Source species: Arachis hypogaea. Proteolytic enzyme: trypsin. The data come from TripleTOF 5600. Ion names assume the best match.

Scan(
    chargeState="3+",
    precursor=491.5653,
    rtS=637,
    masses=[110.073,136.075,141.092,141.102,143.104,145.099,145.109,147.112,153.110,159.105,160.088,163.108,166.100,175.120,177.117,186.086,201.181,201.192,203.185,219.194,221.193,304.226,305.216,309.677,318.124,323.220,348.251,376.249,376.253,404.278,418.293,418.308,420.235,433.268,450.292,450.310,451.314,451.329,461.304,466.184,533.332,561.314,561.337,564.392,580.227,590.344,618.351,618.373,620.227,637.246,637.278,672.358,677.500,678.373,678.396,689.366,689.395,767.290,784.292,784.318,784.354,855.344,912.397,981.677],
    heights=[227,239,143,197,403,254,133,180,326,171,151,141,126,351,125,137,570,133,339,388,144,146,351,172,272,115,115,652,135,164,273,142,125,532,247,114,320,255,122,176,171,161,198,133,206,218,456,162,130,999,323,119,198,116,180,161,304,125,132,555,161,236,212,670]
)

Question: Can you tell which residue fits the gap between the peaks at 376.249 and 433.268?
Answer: The gap equals 57.019 and corresponds to glycine (G), which has a residue mass of 57.021.

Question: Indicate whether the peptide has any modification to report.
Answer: Yes, the peptide bears an iTRAQ 8-plex tag on the N-terminus and carbamidomethylation on C10.

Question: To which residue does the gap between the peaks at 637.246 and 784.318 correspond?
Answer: Subtraction gives 147.072, which matches the residue mass of phenylalanine (F) (147.068).

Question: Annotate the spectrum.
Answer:
  175.120 y1
  466.184 y3
  580.227 y4
  637.246 y5
  784.318 y6
  855.344 y7
  912.397 y8
  376.249 b1
  433.268 b2
  561.337 b3
  618.351 b4
  689.395 b5
  318.124 y2-NH3
  620.227 y5-NH3
  767.290 y6-NH3
  672.358 b5-NH3
  348.251 a1
  533.332 a3

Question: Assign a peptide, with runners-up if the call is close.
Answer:
#1 [iTRAQ8plex]-AGQGAFGNMC[Carbamidomethyl]R	99%

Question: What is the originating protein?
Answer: 60S ribosomal protein L4/L1 (A0A075BIU4), residues 92 to 102; the same sequence is also encoded elsewhere (other genes: 5).